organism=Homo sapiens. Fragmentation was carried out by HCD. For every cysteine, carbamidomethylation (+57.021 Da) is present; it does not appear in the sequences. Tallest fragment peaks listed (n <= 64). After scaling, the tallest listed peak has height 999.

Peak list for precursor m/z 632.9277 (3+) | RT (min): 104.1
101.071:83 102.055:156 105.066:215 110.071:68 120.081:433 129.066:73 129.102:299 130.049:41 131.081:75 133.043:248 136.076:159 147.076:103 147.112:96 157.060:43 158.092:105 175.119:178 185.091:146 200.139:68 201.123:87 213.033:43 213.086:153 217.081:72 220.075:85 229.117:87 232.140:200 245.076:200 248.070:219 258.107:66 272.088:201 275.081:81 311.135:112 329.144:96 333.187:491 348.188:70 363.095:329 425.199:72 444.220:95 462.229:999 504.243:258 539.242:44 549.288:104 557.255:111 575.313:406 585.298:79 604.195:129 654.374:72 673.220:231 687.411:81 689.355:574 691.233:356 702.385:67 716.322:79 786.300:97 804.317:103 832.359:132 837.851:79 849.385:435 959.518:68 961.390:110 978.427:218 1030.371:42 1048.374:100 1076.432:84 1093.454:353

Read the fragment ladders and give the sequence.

From precursor m/z 632.9277 and charge 3+, the neutral mass comes to 1895.761 Da.

y series (read from the C-terminus; start 19.018, water plus a proton):
y1 175.119: +156.101 = R
y2 232.140: +57.021 = G
y3 333.187: +101.047 = T
y4 462.229: +129.042 = E
y5 575.313: +113.084 = L/I
y6 689.355: +114.042 = N
y7 849.385: +160.030 = C(+57.02)
y8 978.427: +129.042 = E
y9 1093.454: +115.027 = D
Gap between the last y ion and the whole peptide (MH+): 803.31 = unidentified residues

b ions read from the N-terminal end; the starting point is a proton (1.007):
b2 248.070: +247.063 = a gap that fits C(+57.02) + S (order open)
b3 363.095: +115.025 = D
b? 604.195: +241.100 = unidentified residues
b? 691.233: +87.038 = S
b? 804.317: +113.084 = L/I

Reading, N- to C-terminus: <gap 247.063>D<gap 241.100>SLDECNLETGR (unresolved stretches are given as masses). Any L could be I.

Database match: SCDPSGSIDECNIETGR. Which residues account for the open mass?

Gap 247.063 -> SC(+57.02) (247.063)
Gap 241.100 -> PSG (241.106)
Calculated mass 1895.763 Da; observed 1895.761 Da.

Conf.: 99%
Fragment annotation: 102.055 is immonium E, 133.043 is immonium C(cam), 158.092 is y1-NH3, 175.119 is y1, 185.091 is internal PS, 201.123 is internal SI, 213.086 is internal DP, 217.081 is internal DE-CO, 220.075 is a2, 229.117 is internal ID, 232.140 is y2, 245.076 is internal DE, 248.070 is b2, 275.081 is internal CN, 329.144 is internal PSGS, 333.187 is y3, 363.095 is b3, 425.199 is y7++, 444.220 is y4-H2O, 462.229 is y4, 557.255 is internal PSGSID, 575.313 is y5, 604.195 is b6, 673.220 is b7-H2O, 689.355 is y6, 691.233 is b7, 786.300 is b8-H2O, 804.317 is b8, 832.359 is y7-NH3, 849.385 is y7, 978.427 is y8, 1030.371 is b10-H2O, 1076.432 is y9-NH3, 1093.454 is y9